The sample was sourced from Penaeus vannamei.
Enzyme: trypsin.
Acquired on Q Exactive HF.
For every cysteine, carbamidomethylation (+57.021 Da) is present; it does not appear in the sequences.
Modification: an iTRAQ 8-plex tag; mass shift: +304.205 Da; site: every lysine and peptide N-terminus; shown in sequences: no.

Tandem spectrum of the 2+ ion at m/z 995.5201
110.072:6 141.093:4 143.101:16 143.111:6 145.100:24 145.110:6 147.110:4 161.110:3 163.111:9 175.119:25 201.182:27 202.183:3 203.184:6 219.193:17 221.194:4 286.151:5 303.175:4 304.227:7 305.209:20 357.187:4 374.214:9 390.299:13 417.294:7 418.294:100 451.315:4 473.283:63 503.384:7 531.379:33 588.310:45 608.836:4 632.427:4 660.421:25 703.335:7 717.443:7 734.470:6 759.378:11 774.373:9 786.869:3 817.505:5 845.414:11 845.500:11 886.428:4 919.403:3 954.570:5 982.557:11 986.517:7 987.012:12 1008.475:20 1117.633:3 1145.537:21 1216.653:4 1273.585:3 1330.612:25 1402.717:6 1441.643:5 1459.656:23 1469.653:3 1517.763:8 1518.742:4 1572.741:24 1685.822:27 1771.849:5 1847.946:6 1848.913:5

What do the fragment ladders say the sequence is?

The precursor ion at m/z 995.5201 carries charge 2+, so its neutral mass is 1989.026 Da.

y series | from C-terminus | start H2O + H+ (19.018):
y1 175.119: +156.101 = R
y2 303.175: +128.056 = Q
y3 374.214: +71.039 = A
y4 473.283: +99.069 = V
y5 588.310: +115.027 = D
y6 703.335: +115.025 = D
y7 774.373: +71.038 = A
y8 845.414: +71.041 = A
y9 1008.475: +163.061 = Y
y10 1145.537: +137.062 = H
y11 1273.585: +128.048 = Q
y12 1330.612: +57.027 = G
y13 1459.656: +129.044 = E
y14 1572.741: +113.085 = L/I
Final y -> MH+: 417.29 = L/I with the terminal +304.21

b ladder from the N-terminus, baseline proton = 1.007:
b1 418.294: +417.287 = L/I with the terminal +304.21
b2 531.379: +113.085 = L/I
b3 660.421: +129.042 = E
b4 717.443: +57.022 = G
b5 845.500: +128.057 = Q
b6 982.557: +137.057 = H
b8 1216.653: +234.096 = possibly A + Y, or F + S, or H + P (order not shown)
b ion 1402.717: +186.064 = possibly W, or A + D, or E + G (order not shown)
b ion 1517.763: +115.046 = D

The peptide LIEGQHYAADDVAQR is the match, with a theoretical mass of 1989.022 Da. The masses do not tell L from I, so that choice is not read from the ladders.

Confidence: 0.99
Ions assigned:
175.119: y1+
303.175: y2+
374.214: y3+
473.283: y4+
588.310: y5+
703.335: y6+
774.373: y7+
845.414: y8+
1008.475: y9+
1145.537: y10+
1273.585: y11+
1330.612: y12+
1459.656: y13+
1572.741: y14+
786.869: y14++
418.294: b1+
531.379: b2+
660.421: b3+
717.443: b4+
845.500: b5+
982.557: b6+
1216.653: b8+
608.836: b8++
1402.717: b10+
1517.763: b11+
759.378: b11++
286.151: y2-NH3+
357.187: y3-NH3+
1441.643: y13-H2O+
390.299: a1+
503.384: a2+
632.427: a3+
817.505: a5+
954.570: a6+
986.517: precursor-H2O++
987.012: precursor-NH3++
110.072: imm(H)
305.209: cleaved tag